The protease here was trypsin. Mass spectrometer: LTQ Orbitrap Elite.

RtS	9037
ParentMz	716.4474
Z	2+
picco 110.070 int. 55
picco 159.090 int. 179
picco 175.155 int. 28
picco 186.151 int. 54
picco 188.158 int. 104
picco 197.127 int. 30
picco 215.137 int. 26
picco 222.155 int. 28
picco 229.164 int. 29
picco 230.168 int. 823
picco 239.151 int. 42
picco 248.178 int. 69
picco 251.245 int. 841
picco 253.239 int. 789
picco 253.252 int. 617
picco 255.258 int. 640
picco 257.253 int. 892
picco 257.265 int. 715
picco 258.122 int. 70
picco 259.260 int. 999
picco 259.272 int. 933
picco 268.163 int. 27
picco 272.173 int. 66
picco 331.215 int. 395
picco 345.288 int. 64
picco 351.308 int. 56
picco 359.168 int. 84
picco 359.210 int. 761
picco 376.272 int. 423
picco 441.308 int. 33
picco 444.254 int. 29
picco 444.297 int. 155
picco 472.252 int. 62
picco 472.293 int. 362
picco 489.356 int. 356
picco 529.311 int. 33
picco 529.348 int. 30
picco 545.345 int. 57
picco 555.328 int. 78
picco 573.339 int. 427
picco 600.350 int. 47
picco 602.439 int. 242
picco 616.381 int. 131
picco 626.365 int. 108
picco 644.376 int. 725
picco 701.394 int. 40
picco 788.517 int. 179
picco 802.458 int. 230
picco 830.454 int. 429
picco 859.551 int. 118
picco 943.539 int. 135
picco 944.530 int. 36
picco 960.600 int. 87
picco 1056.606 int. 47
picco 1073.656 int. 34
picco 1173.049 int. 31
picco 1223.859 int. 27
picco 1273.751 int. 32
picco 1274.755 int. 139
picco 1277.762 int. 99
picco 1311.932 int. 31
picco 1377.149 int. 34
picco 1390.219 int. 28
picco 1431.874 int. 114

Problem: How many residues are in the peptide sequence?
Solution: Residue count: 8.

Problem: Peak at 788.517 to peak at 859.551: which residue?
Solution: The step is 71.034; alanine (A) has residue mass 71.037 and matches it.

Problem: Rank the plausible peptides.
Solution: {"[+229.1629]-EITAWIIK[+229.1629]": 0.99}

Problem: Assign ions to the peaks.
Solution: 376.272: y1+ +K[+229.1629], 489.356: y2+ +I, 602.439: y3+ +I, 788.517: y4+ +W, 859.551: y5+ +A, 960.600: y6+ +T, 359.210: b1+ +[+229.1629]-E, 472.293: b2+ +I, 573.339: b3+ +T, 644.376: b4+ +A, 830.454: b5+ +W, 943.539: b6+ +I, 555.328: b3-H2O+, 626.365: b4-H2O+, 331.215: a1+, 444.297: a2+, 545.345: a3+, 616.381: a4+, 802.458: a5+, 359.168: internal-TAW, 472.252: internal-ITAW, 159.090: imm(W), 230.168: tag ion

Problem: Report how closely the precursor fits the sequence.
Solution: Theoretical m/z = 716.4524, thus error = -7.0 ppm.

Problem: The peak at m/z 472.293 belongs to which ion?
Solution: The ion b2+ accounts for m/z 472.293: the first 2 residues (EI), charge 1+.

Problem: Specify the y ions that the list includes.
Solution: y1, y2, y3, y4, y5 and y6.